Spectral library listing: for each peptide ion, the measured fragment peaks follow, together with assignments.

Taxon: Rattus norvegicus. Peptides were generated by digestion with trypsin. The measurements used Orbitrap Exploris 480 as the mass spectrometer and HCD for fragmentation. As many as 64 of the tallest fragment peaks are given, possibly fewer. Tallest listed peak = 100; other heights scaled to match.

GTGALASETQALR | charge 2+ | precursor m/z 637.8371
1116.604: 10 (y11)
1110.448: 5
1039.417: 15
1038.548: 5
1033.510: 39
1002.511: 7
988.541: 47 (y9)
979.497: 10
925.455: 5
918.480: 6
908.387: 22
875.457: 100 (y8)
857.453: 5 (y8-H2O)
851.348: 5
847.443: 15
804.421: 80 (y7)
786.426: 6
736.327: 16
717.388: 15 (y6)
665.289: 17
588.348: 15 (y5)
581.289: 4
572.285: 9
547.306: 4
499.242: 5
487.298: 4 (y4)
453.254: 8
443.260: 5
400.222: 6 (b5)
382.208: 11 (b5-H2O)
372.225: 12 (a5)
366.148: 5
358.172: 5
355.200: 5
354.214: 6
341.218: 5
340.162: 4
304.096: 4
295.111: 9
287.135: 26 (b4)
269.124: 7 (b4-H2O)
259.140: 17 (a4)
244.166: 4
242.149: 19 (internal GAL)
241.130: 4
239.114: 4
235.108: 21
230.113: 5 (internal TQ)
225.124: 5
216.098: 7 (b3)
214.087: 11
207.113: 18
203.065: 5
198.087: 21 (b3-H2O)
185.128: 5 (internal AL)
185.092: 5
175.119: 18 (y1)
159.076: 7 (b2)
157.134: 5 (internal AL-CO)
136.076: 24
131.118: 10
131.082: 4 (a2)
120.081: 5
110.071: 6
Match probability: 0.99

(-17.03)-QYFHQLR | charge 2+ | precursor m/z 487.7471
876.412: 2
800.370: 4 (b6)
775.411: 3
729.383: 2
700.389: 21 (y5)
690.336: 10
687.287: 16 (b5)
678.357: 4
659.294: 2 (a5)
576.263: 8
559.228: 21 (b4)
553.320: 75 (y4)
536.294: 5 (y4-NH3)
531.234: 28 (a4)
518.296: 2
479.234: 17 (parent-NH3^2)
478.737: 7 (parent-H2O^2)
432.231: 4 (y6^2)
416.261: 86 (y3)
414.719: 2
413.193: 2 (internal FHQ)
399.236: 10 (y3-NH3)
398.250: 7 (y3-H2O)
388.210: 4
382.209: 2
350.698: 29 (y5^2)
342.184: 2 (y5-NH3^2)
333.176: 2
288.203: 29 (y2)
285.133: 5 (internal FH)
277.164: 100 (y4^2)
275.104: 3 (b2)
272.172: 7
266.125: 4 (internal HQ)
260.194: 2
259.645: 6
257.139: 5 (internal FH-CO)
249.997: 2
247.108: 20 (a2)
234.145: 6
229.120: 1
217.136: 3
202.064: 1
201.123: 3
199.179: 1
197.126: 2
187.087: 2
175.119: 35 (y1)
173.128: 3
166.061: 2
158.092: 6 (y1-NH3)
147.113: 8
143.118: 6
136.076: 14 (imm(Y))
130.086: 2
129.102: 7
127.086: 2
120.081: 98 (imm(F))
116.070: 3
115.087: 3
112.087: 3 (imm(R-NH3))
110.071: 69 (imm(H))
Match probability: 0.99

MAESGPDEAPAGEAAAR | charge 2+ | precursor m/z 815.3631
1465.622: 4
1427.645: 5 (y15)
1299.610: 13
1298.591: 18 (y14)
1264.544: 5
1211.560: 32 (y13)
1208.551: 57
1190.546: 12
1154.546: 36 (y12)
1128.393: 4
1092.338: 4
1091.365: 4
1057.498: 7 (y11)
942.470: 12 (y10)
817.312: 4 (b8)
813.417: 34 (y9)
806.328: 60
805.829: 35
797.319: 20
796.827: 12
788.314: 6
787.382: 5
758.343: 5
742.384: 100 (y8)
721.283: 4
716.867: 4
714.328: 5 (y15^2)
712.758: 4
694.811: 7
649.806: 7 (y14^2)
633.744: 7
633.242: 7
632.743: 4
616.348: 4
606.288: 8 (y13^2)
598.334: 4
597.216: 4
577.777: 11 (y12^2)
574.295: 5 (y6)
539.218: 4
487.301: 6
486.183: 4
476.181: 7 (b5)
470.190: 4
468.172: 7
422.111: 21
421.113: 35
419.164: 5 (b4)
413.165: 8 (internal PDEA)
395.116: 5
393.117: 21
388.232: 9 (y4)
337.200: 4
332.128: 11 (b3)
303.177: 4
270.108: 4 (internal GPD)
265.031: 7
213.086: 5 (internal PD)
203.084: 21 (b2)
201.088: 4 (internal AE)
193.268: 4
175.119: 16 (y1)
175.090: 12 (a2)
110.071: 5
Match probability: 0.99